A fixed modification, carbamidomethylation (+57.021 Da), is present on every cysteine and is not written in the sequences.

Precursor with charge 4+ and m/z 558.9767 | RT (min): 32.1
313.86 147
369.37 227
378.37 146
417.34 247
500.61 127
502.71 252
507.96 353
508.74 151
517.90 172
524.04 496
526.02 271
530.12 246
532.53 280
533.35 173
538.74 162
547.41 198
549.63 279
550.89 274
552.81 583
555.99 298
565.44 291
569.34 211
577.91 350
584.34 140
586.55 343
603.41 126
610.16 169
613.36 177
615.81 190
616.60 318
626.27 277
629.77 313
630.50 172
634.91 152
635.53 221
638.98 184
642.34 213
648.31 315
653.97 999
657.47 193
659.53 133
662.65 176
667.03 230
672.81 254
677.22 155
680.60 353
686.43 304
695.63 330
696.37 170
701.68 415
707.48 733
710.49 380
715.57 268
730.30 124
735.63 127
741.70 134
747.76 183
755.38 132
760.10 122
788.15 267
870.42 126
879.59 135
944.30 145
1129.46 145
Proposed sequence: LCNGERDCVDGSDEGPHCR
Match confidence: 99%
Mods: only the fixed ones; Chemical formula: C84H133N31O35S3; Theoretical neutral mass: 2231.8742 Da; Error: +1.5 ppm; Matched intensity: 31%; Backbone bonds with an ion: 10 of 18; Precursor neutral mass: 2231.878 Da
Fragment ions: y17+++ (653.97), y18+++ (707.48), b9++ (552.81), y9++ (507.96), b11-H2O++ (629.77), y10++ (565.44), y5 (626.27), y4 (569.34), b11++ (638.98), b10++ or y16-H2O+++ (610.16), y5++ (313.86), y6++ (378.37), y10 (1129.46), y6 (755.38), y7 (870.42), b6 (730.30)

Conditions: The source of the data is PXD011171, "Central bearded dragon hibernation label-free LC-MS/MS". Species of origin: Pogona vitticeps. The digesting enzyme was trypsin. Acquisition instrument: Orbitrap Fusion Lumos. Fragments were measured at unit resolution, so match them within 0.5 m/z.